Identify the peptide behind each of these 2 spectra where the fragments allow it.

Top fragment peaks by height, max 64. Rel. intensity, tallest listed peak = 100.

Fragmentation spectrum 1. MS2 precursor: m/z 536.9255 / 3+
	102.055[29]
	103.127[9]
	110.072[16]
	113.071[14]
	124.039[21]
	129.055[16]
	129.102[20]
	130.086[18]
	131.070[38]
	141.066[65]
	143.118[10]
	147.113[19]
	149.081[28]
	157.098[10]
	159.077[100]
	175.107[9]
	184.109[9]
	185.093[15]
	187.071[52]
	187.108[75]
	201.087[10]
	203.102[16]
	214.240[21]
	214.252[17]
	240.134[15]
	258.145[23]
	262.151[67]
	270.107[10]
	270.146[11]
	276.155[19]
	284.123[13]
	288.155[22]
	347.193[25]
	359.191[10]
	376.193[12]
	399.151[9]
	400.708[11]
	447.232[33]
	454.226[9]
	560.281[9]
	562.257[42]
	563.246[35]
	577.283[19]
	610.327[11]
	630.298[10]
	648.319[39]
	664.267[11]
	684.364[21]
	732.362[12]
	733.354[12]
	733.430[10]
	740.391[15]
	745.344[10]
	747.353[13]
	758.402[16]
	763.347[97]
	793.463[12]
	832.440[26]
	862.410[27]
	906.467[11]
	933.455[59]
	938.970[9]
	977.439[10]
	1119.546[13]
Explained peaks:
102.055,imm E
129.102,y1-H2O
130.086,y1-NH3
147.113,y1
159.077,a2
187.071,b2
258.145,y2-H2O
270.107,b3-H2O
276.155,y2
347.193,y3
359.191,internal-TK(+58.01)A
560.281,y10++
577.283,y5
648.319,y6
747.353,b7
763.347,y7
862.410,y8
933.455,y9
1119.546,y10
Putative peptide: GETTTK(+58.01)AVDAETAEK 75% or other 25%
Measured neutral mass: 1607.755 Da

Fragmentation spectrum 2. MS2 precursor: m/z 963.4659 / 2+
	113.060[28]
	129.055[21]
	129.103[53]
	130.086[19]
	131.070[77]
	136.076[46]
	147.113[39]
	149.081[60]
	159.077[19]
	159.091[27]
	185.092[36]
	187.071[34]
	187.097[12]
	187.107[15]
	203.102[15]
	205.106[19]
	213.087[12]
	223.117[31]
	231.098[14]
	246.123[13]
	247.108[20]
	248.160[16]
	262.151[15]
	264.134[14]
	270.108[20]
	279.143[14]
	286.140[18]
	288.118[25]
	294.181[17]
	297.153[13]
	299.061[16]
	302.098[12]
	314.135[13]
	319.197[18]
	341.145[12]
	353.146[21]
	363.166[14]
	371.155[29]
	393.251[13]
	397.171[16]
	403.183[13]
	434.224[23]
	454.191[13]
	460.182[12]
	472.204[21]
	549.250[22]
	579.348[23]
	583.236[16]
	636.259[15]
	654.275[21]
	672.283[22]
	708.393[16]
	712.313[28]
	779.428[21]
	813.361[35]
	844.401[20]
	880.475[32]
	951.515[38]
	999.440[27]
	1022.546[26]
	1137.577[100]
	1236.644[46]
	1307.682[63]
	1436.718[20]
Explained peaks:
129.103,y1-H2O
130.086,y1-NH3
147.113,y1
159.077,a2
185.092,internal-TT-H2O
187.071,b2
203.102,internal-TT
213.087,internal-ET-H2O
231.098,internal-ET
270.108,b3-H2O
286.140,internal-AVD
288.118,b3
294.181,y2
371.155,b4-H2O
393.251,y3
403.183,internal-TTEA
472.204,b5-H2O
579.348,y4
672.283,b7-H2O
708.393,y5
779.428,y6
880.475,y7
951.515,y8
1022.546,y9
1137.577,y10
1236.644,y11
1307.682,y12
1436.718,y13
Putative peptide: GETTTEAVDAATAEK(+58.01)VFK 75% or other 25%
Measured neutral mass: 1924.917 Da

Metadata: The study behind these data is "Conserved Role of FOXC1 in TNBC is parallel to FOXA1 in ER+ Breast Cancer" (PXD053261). The sample comes from Homo sapiens. enzyme=trypsin. Acquired on Q Exactive HF with HCD.